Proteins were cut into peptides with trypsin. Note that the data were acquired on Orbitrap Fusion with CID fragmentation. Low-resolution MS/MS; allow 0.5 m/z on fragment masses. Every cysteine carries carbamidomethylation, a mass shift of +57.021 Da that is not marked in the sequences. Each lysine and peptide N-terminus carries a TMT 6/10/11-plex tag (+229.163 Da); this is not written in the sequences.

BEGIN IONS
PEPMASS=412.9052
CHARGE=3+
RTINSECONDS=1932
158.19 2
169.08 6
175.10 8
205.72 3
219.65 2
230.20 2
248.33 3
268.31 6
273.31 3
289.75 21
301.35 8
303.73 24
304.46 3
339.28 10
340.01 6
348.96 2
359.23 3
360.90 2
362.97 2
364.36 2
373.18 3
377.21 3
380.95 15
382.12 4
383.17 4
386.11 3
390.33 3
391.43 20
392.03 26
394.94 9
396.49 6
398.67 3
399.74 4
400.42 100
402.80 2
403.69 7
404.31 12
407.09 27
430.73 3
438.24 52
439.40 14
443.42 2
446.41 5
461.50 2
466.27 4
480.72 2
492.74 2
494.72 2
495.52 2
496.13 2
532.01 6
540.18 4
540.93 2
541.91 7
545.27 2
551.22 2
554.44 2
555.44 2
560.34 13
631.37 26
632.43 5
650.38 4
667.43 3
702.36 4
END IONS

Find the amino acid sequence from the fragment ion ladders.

With m/z 412.9052 and charge 3+, the precursor has a neutral mass of 1235.694 Da.

y ions read from the C-terminal end; the starting point is water plus a proton (19.018):
y1 175.10: +156.08 = R
y3 359.23: +184.13 = tentatively A + L/I, or P + S, order unknown
y5 560.34: +201.11 = tentatively N + S, order unknown
y6 631.37: +71.03 = A
y7 702.36: +70.99 = A
Delta (MH+ - last y): 534.34 = unidentified residues

b ions in order from the N-terminus, measured from a proton (1.007):
b1 301.35: +300.34 = A with the terminal +229.16
b2 438.24: +136.89 = H

b 438.24 plus y 702.36 differs from the neutral mass plus two protons by 97.11 = P

Sequence with mass gaps: AHPAA<201.11><184.13>R.

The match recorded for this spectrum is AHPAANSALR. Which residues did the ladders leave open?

- NS: calculated 201.075, observed 201.11
- AL: calculated 184.121, observed 184.13
Its calculated mass is 1235.694 Da, and the precursor gives 1235.694.

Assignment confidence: secure, 99%
Peaks accounted for: 175.10 y1+, 359.23 y3+, 560.34 y5+, 631.37 y6+, 702.36 y7+, 400.42 y8++, 301.35 b1+, 438.24 b2+, 303.73 b4++, 339.28 b5++, 391.43 y8-H2O++, 407.09 p-H2O+++, 439.40 b2+ isotope, 632.43 y6+ isotope